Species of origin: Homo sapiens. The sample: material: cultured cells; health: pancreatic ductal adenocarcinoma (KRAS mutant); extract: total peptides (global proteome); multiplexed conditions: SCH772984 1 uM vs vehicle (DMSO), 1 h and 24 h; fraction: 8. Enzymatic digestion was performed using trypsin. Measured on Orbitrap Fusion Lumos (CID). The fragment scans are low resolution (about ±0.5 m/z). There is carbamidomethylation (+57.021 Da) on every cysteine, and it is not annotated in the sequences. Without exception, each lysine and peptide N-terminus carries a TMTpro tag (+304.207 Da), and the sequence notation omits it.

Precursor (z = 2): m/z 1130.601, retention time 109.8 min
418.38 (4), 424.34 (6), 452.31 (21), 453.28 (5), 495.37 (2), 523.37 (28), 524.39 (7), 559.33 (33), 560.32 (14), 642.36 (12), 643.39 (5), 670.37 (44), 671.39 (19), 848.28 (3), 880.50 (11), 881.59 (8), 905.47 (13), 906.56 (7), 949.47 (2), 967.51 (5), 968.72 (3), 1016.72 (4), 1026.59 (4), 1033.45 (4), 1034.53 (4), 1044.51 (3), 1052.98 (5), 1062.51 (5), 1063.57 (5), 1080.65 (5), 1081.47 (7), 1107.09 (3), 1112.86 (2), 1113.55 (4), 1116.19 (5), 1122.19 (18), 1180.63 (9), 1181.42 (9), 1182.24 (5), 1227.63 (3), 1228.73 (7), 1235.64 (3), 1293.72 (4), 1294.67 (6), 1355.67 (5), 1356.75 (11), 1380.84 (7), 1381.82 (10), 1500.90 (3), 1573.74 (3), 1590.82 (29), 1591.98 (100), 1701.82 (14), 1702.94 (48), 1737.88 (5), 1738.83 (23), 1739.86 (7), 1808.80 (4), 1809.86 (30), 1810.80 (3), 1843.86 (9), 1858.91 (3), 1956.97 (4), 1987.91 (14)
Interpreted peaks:
m/z 559.33: y5
m/z 848.28: y8 +SSD
m/z 905.47: y9 +G
m/z 1033.45: y10 +Q
m/z 1180.63: y11 +F
m/z 1293.72: y12 +L
m/z 1590.82: y15 +PLS
m/z 1737.88: y16 +F
m/z 1808.80: y17 +A
m/z 452.31: b1 +F
m/z 523.37: b2 +A
m/z 670.37: b3 +F
m/z 880.50: b5 +PL
m/z 967.51: b6 +S
m/z 1080.65: b7 +L
m/z 1227.63: b8 +F
m/z 1355.67: b9 +Q
m/z 1701.82: b13
m/z 1573.74: y15-17
m/z 949.47: b6-18
m/z 1062.51: b7-18
m/z 424.34: a1
m/z 495.37: a2
m/z 642.36: a3
m/z 524.39: b2 isotope
m/z 560.32: y5 isotope
m/z 671.39: b3 isotope
m/z 881.59: b5 isotope
m/z 906.56: y9 isotope
Potential peptides: {"FAFPLSLFQGSSDGVEVR": "99%"}
Calculated mass: 2259.1860 Da
Intensity explained: 46%
Bond coverage: 10 of 17
Source protein: Translation initiation factor eIF2B subunit epsilon (EIF2B5, Q13144)
Protein's organism: Homo sapiens
Observed mass: 2259.187 Da
Residues whose order the peaks leave open: P4-L5, S11-D13, G14-R18